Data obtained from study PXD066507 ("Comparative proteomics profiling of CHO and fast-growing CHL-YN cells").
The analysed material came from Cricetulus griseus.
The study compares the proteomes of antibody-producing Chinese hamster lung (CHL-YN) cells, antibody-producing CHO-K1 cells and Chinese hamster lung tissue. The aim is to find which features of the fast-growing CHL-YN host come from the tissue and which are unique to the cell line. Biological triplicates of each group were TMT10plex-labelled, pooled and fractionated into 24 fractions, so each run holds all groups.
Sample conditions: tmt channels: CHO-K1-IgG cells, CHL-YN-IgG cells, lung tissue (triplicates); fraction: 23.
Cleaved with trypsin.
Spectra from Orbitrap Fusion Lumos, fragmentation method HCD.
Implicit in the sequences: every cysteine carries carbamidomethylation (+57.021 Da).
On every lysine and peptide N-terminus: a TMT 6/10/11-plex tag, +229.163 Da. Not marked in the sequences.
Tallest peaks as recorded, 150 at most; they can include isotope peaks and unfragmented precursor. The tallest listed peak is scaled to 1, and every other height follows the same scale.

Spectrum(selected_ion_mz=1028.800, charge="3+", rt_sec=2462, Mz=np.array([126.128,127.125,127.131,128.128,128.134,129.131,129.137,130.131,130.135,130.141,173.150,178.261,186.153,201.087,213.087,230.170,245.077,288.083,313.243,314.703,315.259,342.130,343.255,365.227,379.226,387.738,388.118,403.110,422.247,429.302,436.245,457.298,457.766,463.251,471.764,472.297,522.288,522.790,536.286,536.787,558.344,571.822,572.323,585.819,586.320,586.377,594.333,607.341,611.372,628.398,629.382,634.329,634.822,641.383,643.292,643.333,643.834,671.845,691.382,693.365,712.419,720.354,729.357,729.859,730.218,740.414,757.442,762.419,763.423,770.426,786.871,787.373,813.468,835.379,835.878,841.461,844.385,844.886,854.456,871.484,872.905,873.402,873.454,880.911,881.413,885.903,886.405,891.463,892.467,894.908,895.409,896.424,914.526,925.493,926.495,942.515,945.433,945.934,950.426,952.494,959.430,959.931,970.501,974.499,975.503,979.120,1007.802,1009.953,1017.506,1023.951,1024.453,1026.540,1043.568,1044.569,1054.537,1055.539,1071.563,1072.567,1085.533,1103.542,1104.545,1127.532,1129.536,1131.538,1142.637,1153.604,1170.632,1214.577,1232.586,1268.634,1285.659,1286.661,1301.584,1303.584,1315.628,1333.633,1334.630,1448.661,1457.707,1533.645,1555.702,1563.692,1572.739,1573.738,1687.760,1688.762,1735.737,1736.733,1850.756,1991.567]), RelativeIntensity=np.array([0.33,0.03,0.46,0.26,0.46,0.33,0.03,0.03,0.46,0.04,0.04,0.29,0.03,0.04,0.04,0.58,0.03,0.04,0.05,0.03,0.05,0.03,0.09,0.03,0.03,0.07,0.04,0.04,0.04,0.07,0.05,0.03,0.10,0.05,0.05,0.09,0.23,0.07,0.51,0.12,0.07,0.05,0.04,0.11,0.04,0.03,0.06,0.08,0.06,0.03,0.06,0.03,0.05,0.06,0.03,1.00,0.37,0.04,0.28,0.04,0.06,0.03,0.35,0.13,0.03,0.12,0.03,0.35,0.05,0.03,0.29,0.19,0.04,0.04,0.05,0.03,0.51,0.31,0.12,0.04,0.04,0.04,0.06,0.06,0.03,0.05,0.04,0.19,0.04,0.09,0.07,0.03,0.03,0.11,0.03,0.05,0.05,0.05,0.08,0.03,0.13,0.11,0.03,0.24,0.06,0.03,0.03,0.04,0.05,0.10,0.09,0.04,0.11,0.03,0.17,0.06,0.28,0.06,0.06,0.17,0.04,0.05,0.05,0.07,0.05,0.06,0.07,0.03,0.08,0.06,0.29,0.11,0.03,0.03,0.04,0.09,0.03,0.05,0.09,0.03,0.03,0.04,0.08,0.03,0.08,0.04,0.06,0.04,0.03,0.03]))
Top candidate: LERENAEVDGDDDTEEM[+15.9949]EAKAED
Chance of being right: 0.99
Modified residues: oxidation on M17 | Chemical formula: C118[13C]8H200N30[15N]2O55S | Theoretical neutral mass: 3083.3767 Da | Organism: Cricetulus griseus | Precursor neutral mass: 3083.378 Da | Residues the ladder does not order: K20-D23
Peaks accounted for: y4 at 691.382, y5 at 762.419, y6 at 891.463, b1 at 343.255, b2 at 472.297, b3 at 628.398, b3++ at 314.703, b4 at 757.442, b4++ at 379.226, b5 at 871.484, b5++ at 436.245, b6 at 942.515, b6++ at 471.764, b7 at 1071.563, b7++ at 536.286, b8 at 1170.632, b8++ at 585.819, b9 at 1285.659, b9++ at 643.333, b10++ at 671.845, b11 at 1457.707, b11++ at 729.357, b12 at 1572.739, b12++ at 786.871, b13 at 1687.760, b13++ at 844.385, b14++ at 894.908, b15++ at 959.430, b16++ at 1023.951, y2-H2O at 245.077, y6-H2O at 873.454, y7-CH4SO at 974.499, y8-CH4SO at 1103.542, y9-CH4SO at 1232.586, y10-CH4SO at 1333.633, y11-CH4SO at 1448.661, y12-CH4SO at 1563.692, y14-CH4SO at 1735.737, y15-CH4SO at 1850.756, b3-NH3 at 611.372, b4-NH3 at 740.414, b5-NH3 at 854.456, b6-NH3 at 925.493, b6-NH3++ at 463.251, b7-NH3 at 1054.537, b8-NH3 at 1153.604, b9-NH3 at 1268.634, b9-H2O++ at 634.329, b9-NH3++ at 634.822, b11-H2O++ at 720.354, b12-NH3 at 1555.702, b13-H2O++ at 835.379, b14-H2O++ at 885.903, b15-H2O++ at 950.426, a1 at 315.259, a6 at 914.526, a7 at 1043.568, a8 at 1142.637, AE internal at 201.087, DGD internal at 288.083, DGDD internal at 403.110, AK internal at 429.302, EAK internal at 558.344, EAKA internal at 629.382, tag ion at 230.170, reporter at 126.128, reporter at 127.125, reporter at 127.131, reporter at 128.128, reporter at 128.134, reporter at 129.131, reporter at 129.137, reporter at 130.131, reporter at 130.135, reporter at 130.141, b7++ isotope at 536.787, b8++ isotope at 586.320, b9++ isotope at 643.834, b11++ isotope at 729.859, y5 isotope at 763.423, b12++ isotope at 787.373, b13-H2O++ isotope at 835.878, b13++ isotope at 844.886, b14-H2O++ isotope at 886.405, y6 isotope at 892.467, b14++ isotope at 895.409, b6-NH3 isotope at 926.495, b15++ isotope at 959.931, y7-CH4SO isotope at 975.503, b16++ isotope at 1024.453, a7 isotope at 1044.569, b7-NH3 isotope at 1055.539, b7 isotope at 1072.567, y8-CH4SO isotope at 1104.545, b9 isotope at 1286.661, y10-CH4SO isotope at 1334.630, b12 isotope at 1573.738, b13 isotope at 1688.762, y14-CH4SO isotope at 1736.733